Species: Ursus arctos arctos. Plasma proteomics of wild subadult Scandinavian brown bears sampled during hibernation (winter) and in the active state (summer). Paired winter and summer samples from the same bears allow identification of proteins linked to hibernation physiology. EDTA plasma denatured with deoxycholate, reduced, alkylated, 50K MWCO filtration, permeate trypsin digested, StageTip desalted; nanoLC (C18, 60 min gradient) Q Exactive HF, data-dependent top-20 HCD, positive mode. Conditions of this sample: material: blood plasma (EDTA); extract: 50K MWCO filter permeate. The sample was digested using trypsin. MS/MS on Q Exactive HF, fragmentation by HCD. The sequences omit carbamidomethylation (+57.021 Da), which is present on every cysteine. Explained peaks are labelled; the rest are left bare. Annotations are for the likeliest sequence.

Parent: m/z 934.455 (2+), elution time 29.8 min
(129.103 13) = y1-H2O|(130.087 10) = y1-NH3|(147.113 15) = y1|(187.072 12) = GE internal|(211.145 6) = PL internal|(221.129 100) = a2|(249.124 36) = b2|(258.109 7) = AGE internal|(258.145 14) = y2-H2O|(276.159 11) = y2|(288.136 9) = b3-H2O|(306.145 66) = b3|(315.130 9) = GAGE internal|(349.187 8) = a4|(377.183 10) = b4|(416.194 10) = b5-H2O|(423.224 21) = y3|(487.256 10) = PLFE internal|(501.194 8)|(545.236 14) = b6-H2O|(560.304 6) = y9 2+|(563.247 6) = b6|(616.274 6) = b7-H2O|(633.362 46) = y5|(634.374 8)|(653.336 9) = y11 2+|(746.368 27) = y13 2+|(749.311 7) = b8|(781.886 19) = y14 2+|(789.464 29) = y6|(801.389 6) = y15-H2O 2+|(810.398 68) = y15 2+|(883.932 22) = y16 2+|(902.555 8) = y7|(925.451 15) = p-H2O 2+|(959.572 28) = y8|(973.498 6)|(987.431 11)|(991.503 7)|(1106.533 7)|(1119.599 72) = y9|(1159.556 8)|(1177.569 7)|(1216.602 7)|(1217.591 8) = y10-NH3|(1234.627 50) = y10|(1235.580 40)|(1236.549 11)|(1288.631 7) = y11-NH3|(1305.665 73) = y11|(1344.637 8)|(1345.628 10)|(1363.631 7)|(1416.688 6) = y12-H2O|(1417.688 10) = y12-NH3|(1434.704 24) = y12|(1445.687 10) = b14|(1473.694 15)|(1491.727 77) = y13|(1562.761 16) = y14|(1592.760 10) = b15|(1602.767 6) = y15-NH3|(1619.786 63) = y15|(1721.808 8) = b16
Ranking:
1) TFGAGEADCGLRPLFEK (0.99)
Bond coverage: 15 of 16; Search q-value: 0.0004; Residues whose order the peaks leave open: P13-L14